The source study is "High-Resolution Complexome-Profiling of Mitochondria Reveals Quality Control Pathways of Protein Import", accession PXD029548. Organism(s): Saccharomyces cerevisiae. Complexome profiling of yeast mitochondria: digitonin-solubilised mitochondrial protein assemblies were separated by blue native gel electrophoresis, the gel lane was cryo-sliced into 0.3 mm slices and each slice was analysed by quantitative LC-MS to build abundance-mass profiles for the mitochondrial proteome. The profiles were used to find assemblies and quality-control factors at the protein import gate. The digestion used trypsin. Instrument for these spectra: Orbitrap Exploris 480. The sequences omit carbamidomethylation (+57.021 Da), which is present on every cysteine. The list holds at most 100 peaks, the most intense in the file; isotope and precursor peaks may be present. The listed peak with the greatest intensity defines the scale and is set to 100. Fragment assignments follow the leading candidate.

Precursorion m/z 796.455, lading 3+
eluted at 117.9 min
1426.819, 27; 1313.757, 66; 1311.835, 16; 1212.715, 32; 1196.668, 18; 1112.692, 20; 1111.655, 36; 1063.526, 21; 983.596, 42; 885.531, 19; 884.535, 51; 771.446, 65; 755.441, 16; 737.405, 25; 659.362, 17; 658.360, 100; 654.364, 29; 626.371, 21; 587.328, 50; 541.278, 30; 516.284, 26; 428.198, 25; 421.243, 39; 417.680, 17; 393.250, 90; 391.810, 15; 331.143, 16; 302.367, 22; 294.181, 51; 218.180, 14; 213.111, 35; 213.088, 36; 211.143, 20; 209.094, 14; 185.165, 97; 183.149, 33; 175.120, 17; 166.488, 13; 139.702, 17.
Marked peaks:
| m/z | ion |
|---|---|
| 175.120 | y1 |
| 516.284 | y4 |
| 587.328 | y5 |
| 658.360 | y6 |
| 771.446 | y7 |
| 884.535 | y8 |
| 983.596 | y9 |
| 1111.655 | y11 |
| 1212.715 | y12 |
| 1313.757 | y13 |
| 1426.819 | y14 |
| 209.094 | b2 |
| 421.243 | b4 |
| 294.181 | a3 |
| 393.250 | a4 |
| 183.149 | int PL-CO |
| 211.143 | int PL |
| 331.143 | int IGC |
| 428.198 | int PIGC |
| 541.278 | int PIGCL |
| 654.364 | int PIGCLL |
| 659.362 | y6 iso1 |
| 885.531 | y8 iso1 |
Ranked matches:
1. (-17.03)-QPLVPIGCLLTTGAVILAAQNVR [0.99]
Modified residues: cyclisation to pyroglutamate on the N-terminus; Elemental formula: C107H183N29O30S; Calculated monoisotopic mass: 2386.3406 Da; Share of listed intensity explained: 69%; Bonds covered: 13 of 22; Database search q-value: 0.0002; Organism: Saccharomyces cerevisiae; Measured neutral mass: 2386.343 Da; Order not fixed by the main ion series: Q1-P2, L3-V4, P5-L9, G13-A14, Q20-V22